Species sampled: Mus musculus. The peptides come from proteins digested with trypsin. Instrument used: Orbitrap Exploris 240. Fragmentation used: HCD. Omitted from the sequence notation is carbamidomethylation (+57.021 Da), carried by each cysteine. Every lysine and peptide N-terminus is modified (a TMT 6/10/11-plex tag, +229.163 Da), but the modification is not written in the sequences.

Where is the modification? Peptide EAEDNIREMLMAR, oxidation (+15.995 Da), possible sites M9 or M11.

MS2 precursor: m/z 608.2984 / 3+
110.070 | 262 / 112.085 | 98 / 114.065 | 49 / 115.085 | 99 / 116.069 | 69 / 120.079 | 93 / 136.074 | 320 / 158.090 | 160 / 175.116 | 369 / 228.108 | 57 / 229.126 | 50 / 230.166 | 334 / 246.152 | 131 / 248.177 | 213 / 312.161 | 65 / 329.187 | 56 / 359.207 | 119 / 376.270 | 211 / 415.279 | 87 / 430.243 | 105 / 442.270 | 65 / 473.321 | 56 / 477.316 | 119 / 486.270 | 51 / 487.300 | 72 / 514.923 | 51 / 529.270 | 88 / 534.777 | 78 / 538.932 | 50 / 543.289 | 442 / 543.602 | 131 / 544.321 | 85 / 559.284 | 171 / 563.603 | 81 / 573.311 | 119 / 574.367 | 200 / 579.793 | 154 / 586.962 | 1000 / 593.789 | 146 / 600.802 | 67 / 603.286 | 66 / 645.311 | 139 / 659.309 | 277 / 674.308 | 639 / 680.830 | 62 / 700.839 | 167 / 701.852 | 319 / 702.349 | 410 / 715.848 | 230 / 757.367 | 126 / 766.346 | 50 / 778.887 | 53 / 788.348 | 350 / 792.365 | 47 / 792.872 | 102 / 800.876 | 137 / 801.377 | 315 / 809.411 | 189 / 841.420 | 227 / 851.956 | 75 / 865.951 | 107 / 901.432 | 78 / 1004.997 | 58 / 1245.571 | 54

M11, not M9, is consistent with b9++ at 659.309 and b10++ at 715.848. The site turns out to be M11: EAEDNIREMLM(ox)AR.

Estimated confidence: 95%
Fragment ions: 112.085 is imm R-NH3, 158.090 is y1-NH3, 175.116 is y1, 229.126 is y2-NH3, 230.166 is cleaved tag, 246.152 is y2, 329.187 is y3-CH4SO, 359.207 is b1, 430.243 is b2, 442.270 is y4-CH4SO, 529.270 is b7++, 559.284 is b3, 573.311 is y5-CH4SO, 586.962 is parent-CH4SO+++, 593.789 is b8++, 659.309 is b9++, 674.308 is b4, 702.349 is y6-CH4SO, 715.848 is b10++, 766.346 is y6, 788.348 is b5, 901.432 is b6